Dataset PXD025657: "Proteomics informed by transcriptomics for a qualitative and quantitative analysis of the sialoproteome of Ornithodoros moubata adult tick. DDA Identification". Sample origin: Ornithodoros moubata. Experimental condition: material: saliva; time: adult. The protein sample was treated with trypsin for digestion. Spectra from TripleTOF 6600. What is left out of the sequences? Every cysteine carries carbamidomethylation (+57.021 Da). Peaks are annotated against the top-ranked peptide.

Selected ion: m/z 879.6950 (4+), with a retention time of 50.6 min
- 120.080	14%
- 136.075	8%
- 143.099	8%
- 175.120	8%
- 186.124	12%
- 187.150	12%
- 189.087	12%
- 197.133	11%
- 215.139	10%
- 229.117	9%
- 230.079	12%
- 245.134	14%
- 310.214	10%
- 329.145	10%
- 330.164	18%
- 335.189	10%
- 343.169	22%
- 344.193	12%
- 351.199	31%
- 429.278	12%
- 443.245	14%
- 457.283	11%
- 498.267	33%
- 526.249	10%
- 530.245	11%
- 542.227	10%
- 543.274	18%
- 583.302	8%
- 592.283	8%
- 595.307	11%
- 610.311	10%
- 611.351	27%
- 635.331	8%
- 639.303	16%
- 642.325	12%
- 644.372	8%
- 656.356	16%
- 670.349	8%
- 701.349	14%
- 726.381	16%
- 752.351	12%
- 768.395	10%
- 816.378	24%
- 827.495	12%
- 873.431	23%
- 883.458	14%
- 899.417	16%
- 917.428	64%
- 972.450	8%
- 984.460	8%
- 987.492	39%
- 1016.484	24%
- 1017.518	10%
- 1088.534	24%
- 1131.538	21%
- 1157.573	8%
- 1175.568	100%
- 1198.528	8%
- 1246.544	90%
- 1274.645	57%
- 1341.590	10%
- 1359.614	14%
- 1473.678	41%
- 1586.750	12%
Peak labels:
| m/z | ion |
|---|---|
| 1175.57 | y10 |
| 1246.54 | b11 |
| 917.43 | b8 |
| 1274.65 | y11 |
| 1473.68 | b13 |
| 987.49 | y8 |
| 498.27 | y4 |
| 351.20 | y3 |
| 611.35 | y5 |
| 1016.48 | b9 |
| 1088.53 | y9 |
| 816.38 | b7 |
| 1131.54 | b10 |
| 330.16 | int(TLD) |
| 899.42 | b8-H2O |
| 726.38 | y6 |
| 701.35 | b6 |
| 1359.61 | b12 |
| 120.08 | imm(F) |
| 186.12 | y2-H2O |
| 189.09 | int(ST) |
| 1586.75 | b14 |
| 344.19 | b3 |
| 457.28 | b4 |
| 329.15 | int(DNV) |
| 215.14 | int(LT) |
| 310.21 | int(PVI) |
| 229.12 | int(ID) |
| 1157.57 | y10-H2O |
Possible identities:
* FPVIDEDTVDDLNLLTLDNVVSTNFDLFFGK	0.95
PTMs: none
Molecular formula: C161H243N35O53
Precursor mass error: +3.2 ppm
Explained intensity: 66%
Protein: Vitellogenin-1 (A0A1Z5LIL2)
Protein positions: 741-771
Species: Ornithodoros moubata
Measured neutral mass: 3514.751 Da